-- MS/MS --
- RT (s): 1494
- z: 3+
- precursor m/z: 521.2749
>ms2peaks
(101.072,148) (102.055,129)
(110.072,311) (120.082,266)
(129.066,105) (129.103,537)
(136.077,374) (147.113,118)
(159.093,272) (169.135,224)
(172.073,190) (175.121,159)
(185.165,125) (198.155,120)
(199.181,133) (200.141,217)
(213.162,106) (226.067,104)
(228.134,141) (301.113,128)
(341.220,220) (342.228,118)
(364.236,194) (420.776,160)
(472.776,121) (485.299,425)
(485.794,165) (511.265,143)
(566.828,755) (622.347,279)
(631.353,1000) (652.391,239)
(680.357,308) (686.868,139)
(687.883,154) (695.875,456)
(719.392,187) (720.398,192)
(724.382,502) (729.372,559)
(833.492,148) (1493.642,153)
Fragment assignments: 175.121 (y1), 364.236 (y6++), 420.776 (y7++), 485.299 (y8++), 566.828 (y9++), 631.353 (y10++), 695.875 (y11++), 724.382 (y12++), 172.073 (b2), 301.113 (b3), 622.347 (y10-H2O++), 686.868 (y11-H2O++), 102.055 (imm. E), 136.077 (imm. Y)
Suggested sequence: NGEEYELSLRVPR
Certainty: almost certain
Modifications: none | Theoretical neutral mass: 1560.7896 Da | Precursor mass error: +8.5 ppm | Explained intensity: 46% | Cleavages seen: 8 of 12 | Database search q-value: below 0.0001 | Source protein: Integrator complex subunit 11 (DEACI_2884, A0A8S0XZ37) | Organism: Acididesulfobacillus acetoxydans | Observed mass: 1560.803 Da | Order not fixed by the main ion series: S8-P12

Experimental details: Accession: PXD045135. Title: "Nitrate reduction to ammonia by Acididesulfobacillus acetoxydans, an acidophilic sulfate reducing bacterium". The specimen is from Acididesulfobacillus acetoxydans. Conditions of this sample: strain: DSM 29876; material: cells; medium: anoxic basal medium with glycerol and yeast extract; time: mid-exponential phase; treatment: sulfate as electron acceptor (20 mM sulfate). Peptides were produced with trypsin as the protease. How were the spectra acquired? On Orbitrap Exploris 480, using HCD.